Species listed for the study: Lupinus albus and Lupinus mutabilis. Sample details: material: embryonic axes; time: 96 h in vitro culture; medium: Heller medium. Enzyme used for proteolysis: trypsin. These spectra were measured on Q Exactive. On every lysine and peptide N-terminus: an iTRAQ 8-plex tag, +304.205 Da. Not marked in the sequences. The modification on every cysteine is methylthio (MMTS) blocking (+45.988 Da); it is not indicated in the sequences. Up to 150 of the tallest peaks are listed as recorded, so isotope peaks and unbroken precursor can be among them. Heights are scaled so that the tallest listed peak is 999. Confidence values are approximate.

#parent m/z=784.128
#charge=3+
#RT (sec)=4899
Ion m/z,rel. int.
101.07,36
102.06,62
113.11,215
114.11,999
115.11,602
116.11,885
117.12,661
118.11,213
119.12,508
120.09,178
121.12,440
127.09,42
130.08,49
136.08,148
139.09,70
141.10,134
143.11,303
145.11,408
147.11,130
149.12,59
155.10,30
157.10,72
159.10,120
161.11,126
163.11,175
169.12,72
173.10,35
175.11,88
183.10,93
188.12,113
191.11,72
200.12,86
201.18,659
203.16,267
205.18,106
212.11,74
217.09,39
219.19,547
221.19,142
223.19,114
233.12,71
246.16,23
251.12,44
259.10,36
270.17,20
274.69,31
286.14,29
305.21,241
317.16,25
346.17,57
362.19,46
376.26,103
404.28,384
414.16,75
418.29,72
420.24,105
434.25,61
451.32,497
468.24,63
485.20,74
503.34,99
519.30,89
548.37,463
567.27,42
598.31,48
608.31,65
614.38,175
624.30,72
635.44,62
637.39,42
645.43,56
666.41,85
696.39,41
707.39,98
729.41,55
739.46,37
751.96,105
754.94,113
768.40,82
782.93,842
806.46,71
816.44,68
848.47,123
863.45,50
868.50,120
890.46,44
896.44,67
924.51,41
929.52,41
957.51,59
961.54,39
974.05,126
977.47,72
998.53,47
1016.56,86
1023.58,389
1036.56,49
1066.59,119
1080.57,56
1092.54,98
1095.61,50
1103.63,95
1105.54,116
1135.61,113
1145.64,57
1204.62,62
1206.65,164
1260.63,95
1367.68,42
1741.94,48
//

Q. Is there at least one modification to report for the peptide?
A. No, none to report.

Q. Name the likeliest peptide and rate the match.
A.
1. VVTEDLKDIDYK [confident]

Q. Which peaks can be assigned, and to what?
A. 113.11 -> reporter | 114.11 -> reporter | 115.11 -> reporter | 116.11 -> reporter | 117.12 -> reporter | 118.11 -> reporter | 119.12 -> reporter | 121.12 -> reporter | 136.08 -> imm. Y | 305.21 -> whole tag | 404.28 -> b1 | 451.32 -> y1 | 614.38 -> y2 | 729.41 -> y3 | 751.96 -> y7++ | 754.94 -> b8++ | 848.47 -> b5 | 924.51 -> y10++ | 957.51 -> y5 | 961.54 -> b6 | 974.05 -> y11++